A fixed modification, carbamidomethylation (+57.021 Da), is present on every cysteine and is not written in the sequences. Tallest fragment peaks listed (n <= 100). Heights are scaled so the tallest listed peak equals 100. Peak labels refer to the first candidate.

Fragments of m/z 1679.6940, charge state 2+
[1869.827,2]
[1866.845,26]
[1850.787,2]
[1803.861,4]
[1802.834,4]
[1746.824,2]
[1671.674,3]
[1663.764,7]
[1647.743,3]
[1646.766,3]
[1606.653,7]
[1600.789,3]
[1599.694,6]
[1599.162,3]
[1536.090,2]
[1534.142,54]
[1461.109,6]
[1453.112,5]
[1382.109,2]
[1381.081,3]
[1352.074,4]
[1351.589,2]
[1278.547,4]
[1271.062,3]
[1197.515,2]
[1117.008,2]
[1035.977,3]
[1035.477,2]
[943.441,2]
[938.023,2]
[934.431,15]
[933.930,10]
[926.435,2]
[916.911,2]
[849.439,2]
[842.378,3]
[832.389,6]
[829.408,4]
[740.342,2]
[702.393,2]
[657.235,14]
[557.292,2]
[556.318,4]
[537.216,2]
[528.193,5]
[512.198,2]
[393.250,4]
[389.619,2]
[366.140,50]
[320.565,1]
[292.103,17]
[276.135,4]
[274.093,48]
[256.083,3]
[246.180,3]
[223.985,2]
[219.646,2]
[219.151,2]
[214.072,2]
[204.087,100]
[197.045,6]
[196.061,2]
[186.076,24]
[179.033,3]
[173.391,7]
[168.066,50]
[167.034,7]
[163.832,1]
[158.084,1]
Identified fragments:
168.066	ox HexNAc-2H2O
186.076	ox HexNAc-H2O
204.087	ox HexNAc
246.180	y(2)
274.093	ox NeuAc-H2O
276.135	int. FQ
292.103	ox NeuAc
366.140	ox HexHexNAc
393.250	y(3)
512.198	ox HexHexNAcFuc
528.193	ox Hex2HexNAc
537.216	int. FQNM[Oxidation]
556.318	y(4)
657.235	ox HexHexNAcNeuAc
740.342	y(12)^2
829.408	y(7)
832.389	Y0^2
926.435	y(8)-NH3
933.930	Y1^2
934.431	Y1^2 13C
943.441	y(8)
1035.477	Y2^2
1035.977	Y2^2 13C
1197.515	Y4^2
1278.547	Y5^2
1663.764	Y0
1866.845	Y1
Assignment: LAFQNM[Oxidation]NGSEYFVK, glycosylated (about 1695 Da of glycan, composition uncertain)
ID confidence: fairly confident, 90%

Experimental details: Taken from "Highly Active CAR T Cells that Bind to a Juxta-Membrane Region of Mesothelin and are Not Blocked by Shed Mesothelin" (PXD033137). The sample analysed here came from Homo sapiens. Sample details: extract: anti-MSLN affinity-purified shed MSLN, trypsin digest; fraction: fraction 4. The enzyme used for digestion was trypsin. Instrument for these spectra: Orbitrap Fusion.